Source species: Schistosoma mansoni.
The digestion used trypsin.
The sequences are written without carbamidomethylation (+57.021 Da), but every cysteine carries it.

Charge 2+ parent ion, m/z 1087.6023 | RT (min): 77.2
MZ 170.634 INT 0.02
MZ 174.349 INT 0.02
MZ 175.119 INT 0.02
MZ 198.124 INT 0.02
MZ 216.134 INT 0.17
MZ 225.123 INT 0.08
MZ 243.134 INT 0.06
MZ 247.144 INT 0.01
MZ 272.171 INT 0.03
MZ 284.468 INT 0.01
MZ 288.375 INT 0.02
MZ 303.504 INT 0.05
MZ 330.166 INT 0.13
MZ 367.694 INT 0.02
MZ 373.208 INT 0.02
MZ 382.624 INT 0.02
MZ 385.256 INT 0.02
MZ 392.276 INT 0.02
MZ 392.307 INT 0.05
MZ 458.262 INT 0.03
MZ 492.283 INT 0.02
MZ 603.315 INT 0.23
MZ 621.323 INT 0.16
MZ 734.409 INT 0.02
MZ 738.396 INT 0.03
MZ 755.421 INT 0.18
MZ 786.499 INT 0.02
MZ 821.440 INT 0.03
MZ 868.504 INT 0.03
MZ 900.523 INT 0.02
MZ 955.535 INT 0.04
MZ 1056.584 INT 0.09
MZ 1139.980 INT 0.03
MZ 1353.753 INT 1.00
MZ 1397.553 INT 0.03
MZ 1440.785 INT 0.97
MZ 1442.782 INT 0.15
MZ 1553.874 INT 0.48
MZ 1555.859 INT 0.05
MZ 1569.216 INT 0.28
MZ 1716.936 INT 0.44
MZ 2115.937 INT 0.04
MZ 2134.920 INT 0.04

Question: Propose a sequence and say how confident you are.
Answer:
1. [Acetyl]-SLSKYISPSLTSLPLCLPR: 99%

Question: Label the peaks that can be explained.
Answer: 175.119 [y1+], 272.171 [y2+], 385.256 [y3+], 755.421 [y6+], 868.504 [y7+], 955.535 [y8+], 1056.584 [y9+], 1353.753 [y12+], 1440.785 [y13+], 1553.874 [y14+], 1716.936 [y15+], 243.134 [b2+], 330.166 [b3+], 458.262 [b4+], 621.323 [b5+], 734.409 [b6+], 821.440 [b7+], 738.396 [y6-NH3+], 225.123 [b2-H2O+], 603.315 [b5-H2O+], 198.124 [internal SK-H2O], 216.134 [internal SK], 492.283 [internal LSKY]